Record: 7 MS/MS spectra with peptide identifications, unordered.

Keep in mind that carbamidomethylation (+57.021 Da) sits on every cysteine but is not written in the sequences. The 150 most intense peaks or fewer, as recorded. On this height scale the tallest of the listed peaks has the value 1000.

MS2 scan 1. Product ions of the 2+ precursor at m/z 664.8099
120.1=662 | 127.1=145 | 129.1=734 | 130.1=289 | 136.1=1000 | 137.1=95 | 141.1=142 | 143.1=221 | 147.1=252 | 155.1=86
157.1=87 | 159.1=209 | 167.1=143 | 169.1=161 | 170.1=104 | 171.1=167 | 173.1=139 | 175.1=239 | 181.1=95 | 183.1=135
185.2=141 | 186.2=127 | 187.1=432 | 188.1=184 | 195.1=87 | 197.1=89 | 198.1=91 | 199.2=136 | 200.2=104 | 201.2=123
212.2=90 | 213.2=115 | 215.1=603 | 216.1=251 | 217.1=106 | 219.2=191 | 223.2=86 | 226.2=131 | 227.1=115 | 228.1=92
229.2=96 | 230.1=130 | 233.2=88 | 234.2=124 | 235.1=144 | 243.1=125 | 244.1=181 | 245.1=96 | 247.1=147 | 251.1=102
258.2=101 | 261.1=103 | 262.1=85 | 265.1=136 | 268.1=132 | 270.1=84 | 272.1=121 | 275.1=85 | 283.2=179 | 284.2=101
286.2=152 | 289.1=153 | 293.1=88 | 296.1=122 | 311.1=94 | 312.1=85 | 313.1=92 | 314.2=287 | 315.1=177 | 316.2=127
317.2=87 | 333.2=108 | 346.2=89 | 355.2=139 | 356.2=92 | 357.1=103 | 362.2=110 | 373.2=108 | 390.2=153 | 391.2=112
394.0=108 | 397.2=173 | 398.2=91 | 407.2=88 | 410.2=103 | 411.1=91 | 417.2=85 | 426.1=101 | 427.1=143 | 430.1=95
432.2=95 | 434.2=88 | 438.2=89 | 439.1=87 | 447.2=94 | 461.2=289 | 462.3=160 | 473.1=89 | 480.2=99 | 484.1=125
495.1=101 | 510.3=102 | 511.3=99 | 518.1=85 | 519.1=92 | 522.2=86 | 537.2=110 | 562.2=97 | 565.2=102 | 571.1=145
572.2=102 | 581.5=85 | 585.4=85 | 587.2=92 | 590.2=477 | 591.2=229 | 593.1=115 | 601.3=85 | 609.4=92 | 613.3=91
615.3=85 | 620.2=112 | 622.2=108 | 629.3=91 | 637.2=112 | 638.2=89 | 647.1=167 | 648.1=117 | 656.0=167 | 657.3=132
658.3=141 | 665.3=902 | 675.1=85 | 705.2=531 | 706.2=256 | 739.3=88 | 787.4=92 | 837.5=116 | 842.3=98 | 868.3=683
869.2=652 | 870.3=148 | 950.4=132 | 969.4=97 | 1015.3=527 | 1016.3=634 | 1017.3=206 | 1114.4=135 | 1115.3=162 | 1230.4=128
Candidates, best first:
#1 VDVFYN[Deamidated]EATGGR, 0.99
Calculated mass: 1327.6044 Da
Precursor mass error: +0.6 ppm
Residues whose order the peaks leave open: V1-D2, E7-A8
Explained peaks: [(120.1, "imm(F)"), (136.1, "imm(Y)"), (175.1, "y(1)"), (187.1, "a(2)"), (197.1, "b(2)-H2O"), (215.1, "b(2)"), (286.2, "a(3)"), (289.1, "y(3)"), (296.1, "b(3)-H2O"), (314.2, "b(3)"), (390.2, "y(4)"), (461.2, "b(4) or y(5)"), (590.2, "y(6)"), (591.2, "y(6)+i"), (705.2, "y(7)"), (706.2, "y(7)+i"), (739.3, "b(6)"), (868.3, "y(8)"), (1015.3, "y(9)"), (1114.4, "y(10)")]

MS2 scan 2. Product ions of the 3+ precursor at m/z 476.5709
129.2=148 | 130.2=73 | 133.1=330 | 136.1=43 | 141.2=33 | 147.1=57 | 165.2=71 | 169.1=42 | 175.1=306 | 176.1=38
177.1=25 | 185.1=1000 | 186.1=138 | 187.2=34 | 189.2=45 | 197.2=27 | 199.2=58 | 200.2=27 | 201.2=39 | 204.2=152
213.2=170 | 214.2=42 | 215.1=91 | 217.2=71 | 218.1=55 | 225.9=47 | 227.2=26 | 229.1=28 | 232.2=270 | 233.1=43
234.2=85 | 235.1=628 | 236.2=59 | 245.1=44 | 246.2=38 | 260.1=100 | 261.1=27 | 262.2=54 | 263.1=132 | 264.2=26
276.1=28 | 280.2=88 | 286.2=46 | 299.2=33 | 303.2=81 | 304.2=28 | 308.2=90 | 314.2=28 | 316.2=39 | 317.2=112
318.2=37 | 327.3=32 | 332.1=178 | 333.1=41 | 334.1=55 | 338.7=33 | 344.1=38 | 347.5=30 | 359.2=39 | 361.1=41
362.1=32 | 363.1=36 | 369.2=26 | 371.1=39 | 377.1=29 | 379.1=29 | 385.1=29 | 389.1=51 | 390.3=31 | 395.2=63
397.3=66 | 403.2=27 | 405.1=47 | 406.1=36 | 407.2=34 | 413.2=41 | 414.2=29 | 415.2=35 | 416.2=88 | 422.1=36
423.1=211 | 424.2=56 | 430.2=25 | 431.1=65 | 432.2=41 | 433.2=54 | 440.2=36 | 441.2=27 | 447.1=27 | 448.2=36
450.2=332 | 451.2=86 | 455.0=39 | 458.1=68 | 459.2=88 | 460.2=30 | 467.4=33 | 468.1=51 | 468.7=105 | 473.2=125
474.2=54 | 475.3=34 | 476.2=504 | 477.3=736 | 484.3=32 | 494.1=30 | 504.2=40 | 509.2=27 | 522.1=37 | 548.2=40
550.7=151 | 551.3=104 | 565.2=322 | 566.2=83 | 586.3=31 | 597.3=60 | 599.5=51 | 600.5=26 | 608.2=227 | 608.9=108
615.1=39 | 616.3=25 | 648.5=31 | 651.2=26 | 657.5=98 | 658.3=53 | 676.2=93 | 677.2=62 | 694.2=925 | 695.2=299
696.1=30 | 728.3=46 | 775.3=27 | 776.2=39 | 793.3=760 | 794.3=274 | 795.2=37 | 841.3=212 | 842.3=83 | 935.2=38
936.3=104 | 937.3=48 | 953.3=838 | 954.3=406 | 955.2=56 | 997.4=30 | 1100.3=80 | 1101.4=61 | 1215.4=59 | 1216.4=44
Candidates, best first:
#1 LVN[Deamidated]FCVEDFKR, 0.99
Calculated mass: 1426.6915 Da
Precursor mass error: -0.4 ppm
Residues whose order the peaks leave open: L1-V2
Explained peaks: [(175.1, "y(1)"), (185.1, "a(2)"), (213.2, "b(2)"), (232.2, "y(5)^3"), (303.2, "y(2)"), (423.1, "b(7)-H2O^2"), (450.2, "y(3)"), (451.2, "y(3)+i"), (550.7, "y(8)^2"), (565.2, "y(4)"), (566.2, "y(4)+i"), (608.2, "y(9)^2"), (676.2, "y(5)-H2O"), (694.2, "y(5)"), (695.2, "y(5)+i"), (793.3, "y(6)"), (794.3, "y(6)+i"), (953.3, "y(7)"), (954.3, "y(7)+i"), (1215.4, "y(9)"), (1216.4, "y(9)+i")]

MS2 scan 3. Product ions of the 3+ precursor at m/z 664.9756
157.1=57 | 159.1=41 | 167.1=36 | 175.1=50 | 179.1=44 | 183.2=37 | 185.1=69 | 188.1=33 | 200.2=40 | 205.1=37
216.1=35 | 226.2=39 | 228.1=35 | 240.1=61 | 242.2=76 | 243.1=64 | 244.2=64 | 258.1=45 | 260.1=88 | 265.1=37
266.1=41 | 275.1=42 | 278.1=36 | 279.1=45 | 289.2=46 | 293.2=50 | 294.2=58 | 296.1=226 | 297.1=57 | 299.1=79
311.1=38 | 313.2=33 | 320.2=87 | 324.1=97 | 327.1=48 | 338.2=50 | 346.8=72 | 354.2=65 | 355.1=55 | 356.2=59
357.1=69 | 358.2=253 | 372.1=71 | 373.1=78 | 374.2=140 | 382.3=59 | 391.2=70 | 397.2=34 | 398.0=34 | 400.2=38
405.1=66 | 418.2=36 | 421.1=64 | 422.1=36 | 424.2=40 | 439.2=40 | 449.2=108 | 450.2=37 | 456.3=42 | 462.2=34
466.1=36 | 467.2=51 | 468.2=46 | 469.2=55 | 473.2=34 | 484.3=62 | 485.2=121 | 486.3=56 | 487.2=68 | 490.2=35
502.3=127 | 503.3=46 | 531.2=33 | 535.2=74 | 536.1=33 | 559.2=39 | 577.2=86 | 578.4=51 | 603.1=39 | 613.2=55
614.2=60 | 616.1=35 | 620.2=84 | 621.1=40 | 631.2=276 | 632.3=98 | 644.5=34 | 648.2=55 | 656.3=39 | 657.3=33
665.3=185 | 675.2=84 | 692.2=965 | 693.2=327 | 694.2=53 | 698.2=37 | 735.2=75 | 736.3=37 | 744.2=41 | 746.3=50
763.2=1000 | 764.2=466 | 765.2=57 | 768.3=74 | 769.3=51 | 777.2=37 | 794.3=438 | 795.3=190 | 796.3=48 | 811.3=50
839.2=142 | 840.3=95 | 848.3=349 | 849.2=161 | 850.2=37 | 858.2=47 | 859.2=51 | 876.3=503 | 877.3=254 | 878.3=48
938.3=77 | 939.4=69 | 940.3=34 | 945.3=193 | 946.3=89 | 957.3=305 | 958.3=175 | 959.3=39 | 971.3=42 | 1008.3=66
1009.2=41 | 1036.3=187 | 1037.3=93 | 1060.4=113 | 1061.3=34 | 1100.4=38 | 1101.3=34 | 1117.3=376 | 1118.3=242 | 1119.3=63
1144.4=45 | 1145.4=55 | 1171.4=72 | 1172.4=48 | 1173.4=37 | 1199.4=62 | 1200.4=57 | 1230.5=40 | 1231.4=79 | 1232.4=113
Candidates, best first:
#1 RYEQDAICYYEQNIK, 0.99
Calculated mass: 1991.9047 Da
Precursor mass error: +0.1 ppm
Residues whose order the peaks leave open: R1-Y2, I14-K15
Explained peaks: [(260.1, "y(2)"), (320.2, "b(2)"), (374.2, "y(3)"), (421.1, "a(3)"), (449.2, "b(3)"), (450.2, "b(3)+i"), (485.2, "y(4)-NH3"), (502.3, "y(4)"), (503.3, "y(4)+i"), (577.2, "b(4)"), (631.2, "y(5)"), (632.3, "y(5)+i"), (675.2, "b(5)-NH3"), (692.2, "b(5)"), (693.2, "b(5)+i"), (763.2, "b(6)"), (764.2, "b(6)+i"), (794.3, "y(6)"), (795.3, "y(6)+i"), (876.3, "b(7)"), (877.3, "b(7)+i"), (957.3, "y(7)"), (958.3, "y(7)+i"), (1036.3, "b(8)"), (1037.3, "b(8)+i"), (1117.3, "y(8)"), (1118.3, "y(8)+i"), (1199.4, "b(9)"), (1200.4, "b(9)+i"), (1230.5, "y(9)")]

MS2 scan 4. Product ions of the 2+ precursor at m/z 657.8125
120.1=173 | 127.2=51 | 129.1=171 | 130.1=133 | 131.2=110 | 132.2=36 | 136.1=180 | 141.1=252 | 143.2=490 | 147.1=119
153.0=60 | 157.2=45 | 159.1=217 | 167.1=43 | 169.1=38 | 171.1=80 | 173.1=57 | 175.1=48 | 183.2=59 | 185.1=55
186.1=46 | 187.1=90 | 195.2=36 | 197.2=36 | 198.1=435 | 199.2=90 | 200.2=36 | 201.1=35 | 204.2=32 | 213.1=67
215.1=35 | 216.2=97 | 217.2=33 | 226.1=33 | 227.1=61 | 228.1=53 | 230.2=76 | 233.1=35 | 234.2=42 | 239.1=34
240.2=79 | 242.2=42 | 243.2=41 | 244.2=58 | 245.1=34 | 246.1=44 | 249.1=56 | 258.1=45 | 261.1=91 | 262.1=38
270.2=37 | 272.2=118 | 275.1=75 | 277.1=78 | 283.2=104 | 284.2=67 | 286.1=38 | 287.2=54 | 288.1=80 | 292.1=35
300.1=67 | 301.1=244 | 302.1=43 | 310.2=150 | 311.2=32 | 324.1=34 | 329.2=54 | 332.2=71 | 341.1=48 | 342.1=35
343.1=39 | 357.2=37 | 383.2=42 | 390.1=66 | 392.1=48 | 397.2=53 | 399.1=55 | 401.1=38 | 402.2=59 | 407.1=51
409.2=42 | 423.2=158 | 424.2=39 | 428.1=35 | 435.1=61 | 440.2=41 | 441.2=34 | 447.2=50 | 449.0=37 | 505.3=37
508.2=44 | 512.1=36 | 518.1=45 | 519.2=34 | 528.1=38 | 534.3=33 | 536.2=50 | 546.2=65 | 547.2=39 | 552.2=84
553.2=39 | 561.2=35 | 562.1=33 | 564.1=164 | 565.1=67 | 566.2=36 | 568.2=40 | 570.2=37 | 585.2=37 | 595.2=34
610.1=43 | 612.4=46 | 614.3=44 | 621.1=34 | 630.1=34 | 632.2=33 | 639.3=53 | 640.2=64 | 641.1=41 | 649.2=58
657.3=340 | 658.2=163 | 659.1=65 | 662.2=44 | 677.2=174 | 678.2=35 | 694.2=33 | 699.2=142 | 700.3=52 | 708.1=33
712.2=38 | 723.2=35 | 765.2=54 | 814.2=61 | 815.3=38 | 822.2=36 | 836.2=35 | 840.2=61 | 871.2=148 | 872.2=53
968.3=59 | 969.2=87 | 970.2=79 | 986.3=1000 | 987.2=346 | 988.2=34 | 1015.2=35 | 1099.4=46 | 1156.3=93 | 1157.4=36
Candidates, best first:
#1 ASGIN[Deamidated]GDFELYK, 0.99
Calculated mass: 1313.6139 Da
Precursor mass error: -2.7 ppm
Residues whose order the peaks leave open: A1-S2, G6-D7
Explained peaks: [(120.1, "imm(F)"), (129.1, "y(1)-H2O"), (136.1, "imm(Y)"), (141.1, "b(2)-H2O"), (147.1, "y(1)"), (159.1, "b(2)"), (198.1, "b(3)-H2O"), (216.2, "b(3)"), (301.1, "a(4)"), (310.2, "y(2)"), (329.2, "b(4)"), (423.2, "y(3)"), (424.2, "y(3)+i"), (552.2, "y(4)"), (553.2, "y(4)+i"), (699.2, "y(5)"), (700.3, "y(5)+i"), (871.2, "y(7)"), (872.2, "y(7)+i"), (986.3, "y(8)"), (987.2, "y(8)+i"), (1099.4, "y(9)"), (1156.3, "y(10)"), (1157.4, "y(10)+i")]

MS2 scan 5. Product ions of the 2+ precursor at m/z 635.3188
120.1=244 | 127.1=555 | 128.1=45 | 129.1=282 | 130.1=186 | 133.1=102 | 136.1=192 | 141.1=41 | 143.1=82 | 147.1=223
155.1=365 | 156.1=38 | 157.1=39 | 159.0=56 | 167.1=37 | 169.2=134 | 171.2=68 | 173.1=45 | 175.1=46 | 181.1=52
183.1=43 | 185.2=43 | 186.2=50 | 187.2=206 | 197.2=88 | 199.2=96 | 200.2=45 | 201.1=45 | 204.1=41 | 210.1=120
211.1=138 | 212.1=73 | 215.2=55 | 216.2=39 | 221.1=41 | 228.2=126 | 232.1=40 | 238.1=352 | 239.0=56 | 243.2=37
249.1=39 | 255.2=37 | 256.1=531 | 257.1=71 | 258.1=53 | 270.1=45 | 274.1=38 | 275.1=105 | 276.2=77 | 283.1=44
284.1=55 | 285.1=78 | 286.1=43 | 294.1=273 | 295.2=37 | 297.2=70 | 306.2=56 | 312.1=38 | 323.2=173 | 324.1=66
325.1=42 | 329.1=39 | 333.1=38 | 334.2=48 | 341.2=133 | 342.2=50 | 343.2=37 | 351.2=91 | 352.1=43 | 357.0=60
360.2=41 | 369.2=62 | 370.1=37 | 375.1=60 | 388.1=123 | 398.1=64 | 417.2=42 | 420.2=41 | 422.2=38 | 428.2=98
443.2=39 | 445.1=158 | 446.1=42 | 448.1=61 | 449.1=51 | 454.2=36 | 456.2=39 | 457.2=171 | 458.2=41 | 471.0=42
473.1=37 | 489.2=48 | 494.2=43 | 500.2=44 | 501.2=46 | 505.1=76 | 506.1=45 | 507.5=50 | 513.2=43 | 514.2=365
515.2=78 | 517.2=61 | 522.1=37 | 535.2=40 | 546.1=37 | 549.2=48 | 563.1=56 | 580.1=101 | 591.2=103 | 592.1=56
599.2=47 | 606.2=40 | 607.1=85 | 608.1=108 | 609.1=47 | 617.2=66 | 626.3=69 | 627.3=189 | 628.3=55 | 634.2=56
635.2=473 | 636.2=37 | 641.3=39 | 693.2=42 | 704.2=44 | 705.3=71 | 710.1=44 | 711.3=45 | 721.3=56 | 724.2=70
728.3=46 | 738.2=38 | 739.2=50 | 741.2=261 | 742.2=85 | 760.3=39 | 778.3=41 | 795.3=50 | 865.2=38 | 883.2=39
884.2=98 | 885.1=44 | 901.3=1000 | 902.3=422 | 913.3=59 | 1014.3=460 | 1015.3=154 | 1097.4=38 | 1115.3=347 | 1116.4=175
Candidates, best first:
#1 GPTICNLGYFK, 0.99
Calculated mass: 1268.6223 Da
Precursor mass error: +0.6 ppm
Residues whose order the peaks leave open: none
Explained peaks: [(120.1, "imm(F)"), (127.1, "a(2)"), (129.1, "y(1)-H2O"), (136.1, "imm(Y)"), (147.1, "y(1)"), (155.1, "b(2)"), (228.2, "a(3)"), (238.1, "b(3)-H2O"), (256.1, "b(3)"), (294.1, "y(2)"), (341.2, "a(4)"), (351.2, "b(4)-H2O"), (369.2, "b(4)"), (457.2, "y(3)"), (458.2, "y(3)+i"), (514.2, "y(4)"), (515.2, "y(4)+i"), (607.1, "y(10)^2"), (627.3, "y(5)"), (628.3, "y(5)+i"), (741.2, "y(6)"), (742.2, "y(6)+i"), (795.3, "b(8)-H2O"), (901.3, "y(7)"), (902.3, "y(7)+i"), (1014.3, "y(8)"), (1015.3, "y(8)+i"), (1097.4, "y(9)-H2O"), (1115.3, "y(9)"), (1116.4, "y(9)+i")]

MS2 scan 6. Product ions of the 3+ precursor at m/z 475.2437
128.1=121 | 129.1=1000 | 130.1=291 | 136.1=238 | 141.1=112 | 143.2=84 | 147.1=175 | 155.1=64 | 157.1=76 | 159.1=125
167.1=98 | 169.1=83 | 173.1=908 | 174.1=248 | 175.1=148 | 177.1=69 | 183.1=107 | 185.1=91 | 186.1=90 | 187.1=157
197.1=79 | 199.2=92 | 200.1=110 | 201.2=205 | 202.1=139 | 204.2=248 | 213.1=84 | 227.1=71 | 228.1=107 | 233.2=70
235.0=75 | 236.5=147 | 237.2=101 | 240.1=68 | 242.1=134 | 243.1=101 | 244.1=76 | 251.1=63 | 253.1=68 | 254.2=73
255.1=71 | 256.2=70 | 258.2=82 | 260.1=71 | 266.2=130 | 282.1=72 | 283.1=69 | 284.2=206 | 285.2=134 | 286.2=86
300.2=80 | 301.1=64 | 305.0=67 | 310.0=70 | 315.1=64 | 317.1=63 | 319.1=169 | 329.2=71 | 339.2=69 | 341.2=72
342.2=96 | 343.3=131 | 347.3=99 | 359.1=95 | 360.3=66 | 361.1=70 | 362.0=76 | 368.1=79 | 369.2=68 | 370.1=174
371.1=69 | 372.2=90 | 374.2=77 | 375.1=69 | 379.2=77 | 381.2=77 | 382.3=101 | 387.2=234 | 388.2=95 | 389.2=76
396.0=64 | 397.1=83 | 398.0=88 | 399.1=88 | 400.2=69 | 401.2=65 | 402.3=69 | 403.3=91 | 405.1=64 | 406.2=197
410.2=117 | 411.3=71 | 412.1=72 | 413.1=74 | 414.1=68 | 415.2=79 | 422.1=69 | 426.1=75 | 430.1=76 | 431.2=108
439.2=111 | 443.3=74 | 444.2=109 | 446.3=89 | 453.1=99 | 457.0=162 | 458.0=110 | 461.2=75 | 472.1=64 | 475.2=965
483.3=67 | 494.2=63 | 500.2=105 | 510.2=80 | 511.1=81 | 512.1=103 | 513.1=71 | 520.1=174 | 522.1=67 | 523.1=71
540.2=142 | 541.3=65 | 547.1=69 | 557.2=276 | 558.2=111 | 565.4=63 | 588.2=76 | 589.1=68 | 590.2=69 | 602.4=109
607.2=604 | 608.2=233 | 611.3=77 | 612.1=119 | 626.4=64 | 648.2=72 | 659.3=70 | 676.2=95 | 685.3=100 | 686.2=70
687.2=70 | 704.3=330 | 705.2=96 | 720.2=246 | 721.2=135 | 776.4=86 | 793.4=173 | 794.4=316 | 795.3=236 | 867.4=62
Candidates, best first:
#1 KSGNIGFLSNSN[Deamidated]GK, 0.98
Calculated mass: 1422.7103 Da
Precursor mass error: -0.7 ppm
Residues whose order the peaks leave open: K1-N4
Explained peaks: [(129.1, "y(1)-H2O"), (147.1, "y(1)"), (187.1, "y(2)-NH3"), (204.2, "y(2)"), (319.1, "y(3)"), (370.1, "b(4)-NH3"), (387.2, "b(4)"), (406.2, "y(4)"), (500.2, "b(5)"), (520.1, "y(5)"), (540.2, "b(6)-NH3"), (541.3, "b(6)-NH3+i"), (557.2, "b(6)"), (558.2, "b(6)+i"), (607.2, "y(6)"), (608.2, "y(6)+i"), (704.3, "b(7)"), (705.2, "b(7)+i"), (720.2, "y(7)"), (721.2, "y(7)+i"), (867.4, "y(8)")]

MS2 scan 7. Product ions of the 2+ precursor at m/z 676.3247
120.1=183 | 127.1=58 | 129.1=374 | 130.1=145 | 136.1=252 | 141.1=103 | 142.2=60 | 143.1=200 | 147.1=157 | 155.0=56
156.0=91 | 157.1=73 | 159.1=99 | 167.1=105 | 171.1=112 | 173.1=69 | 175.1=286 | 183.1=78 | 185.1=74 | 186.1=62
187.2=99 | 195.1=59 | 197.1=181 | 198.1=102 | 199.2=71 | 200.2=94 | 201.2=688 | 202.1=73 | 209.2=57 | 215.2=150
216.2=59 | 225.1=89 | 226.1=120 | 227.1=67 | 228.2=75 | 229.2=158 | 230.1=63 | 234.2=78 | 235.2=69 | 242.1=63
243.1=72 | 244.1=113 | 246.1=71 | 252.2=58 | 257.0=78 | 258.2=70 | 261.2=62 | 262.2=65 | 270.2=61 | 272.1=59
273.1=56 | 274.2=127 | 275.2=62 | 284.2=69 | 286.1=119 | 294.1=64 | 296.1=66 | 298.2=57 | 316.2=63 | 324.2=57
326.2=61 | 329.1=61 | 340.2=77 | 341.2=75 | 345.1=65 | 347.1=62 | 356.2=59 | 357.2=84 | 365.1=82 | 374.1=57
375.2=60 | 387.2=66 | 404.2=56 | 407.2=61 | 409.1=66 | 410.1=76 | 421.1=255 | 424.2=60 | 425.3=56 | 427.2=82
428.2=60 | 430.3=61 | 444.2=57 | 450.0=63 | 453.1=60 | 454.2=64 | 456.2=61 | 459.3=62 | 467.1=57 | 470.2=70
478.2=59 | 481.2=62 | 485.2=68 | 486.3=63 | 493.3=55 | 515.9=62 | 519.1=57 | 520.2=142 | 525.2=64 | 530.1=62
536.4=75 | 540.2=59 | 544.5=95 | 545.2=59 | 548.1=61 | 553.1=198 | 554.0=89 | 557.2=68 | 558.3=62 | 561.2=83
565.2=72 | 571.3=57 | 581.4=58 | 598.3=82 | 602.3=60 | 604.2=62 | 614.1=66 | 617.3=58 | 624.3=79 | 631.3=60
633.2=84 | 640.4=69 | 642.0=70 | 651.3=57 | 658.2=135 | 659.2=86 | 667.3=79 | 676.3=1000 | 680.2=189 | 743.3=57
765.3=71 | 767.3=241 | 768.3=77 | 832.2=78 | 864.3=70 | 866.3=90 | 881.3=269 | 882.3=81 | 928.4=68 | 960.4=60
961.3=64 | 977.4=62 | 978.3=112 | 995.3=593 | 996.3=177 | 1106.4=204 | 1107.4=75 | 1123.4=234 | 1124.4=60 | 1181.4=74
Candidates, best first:
#1 DIQNNSCVFVR, 0.99
Calculated mass: 1350.6350 Da
Precursor mass error: -0.1 ppm
Residues whose order the peaks leave open: D1-I2
Explained peaks: [(120.1, "imm(F)"), (175.1, "y(1)"), (201.2, "a(2)"), (257.0, "y(2)-NH3"), (274.2, "y(2)"), (329.1, "a(3)"), (357.2, "b(3)"), (421.1, "y(3)"), (453.1, "b(4)-H2O"), (520.2, "y(4)"), (667.3, "precursor-H2O^2"), (680.2, "y(5)"), (767.3, "y(6)"), (768.3, "y(6)+i"), (832.2, "b(7)"), (881.3, "y(7)"), (882.3, "y(7)+i"), (995.3, "y(8)"), (996.3, "y(8)+i"), (1123.4, "y(9)"), (1124.4, "y(9)+i")]

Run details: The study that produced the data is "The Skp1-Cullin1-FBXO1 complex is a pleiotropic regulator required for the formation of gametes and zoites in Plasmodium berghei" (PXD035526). The sample under study is from Plasmodium berghei anka. Low-resolution MS/MS; allow 0.5 m/z on fragment masses.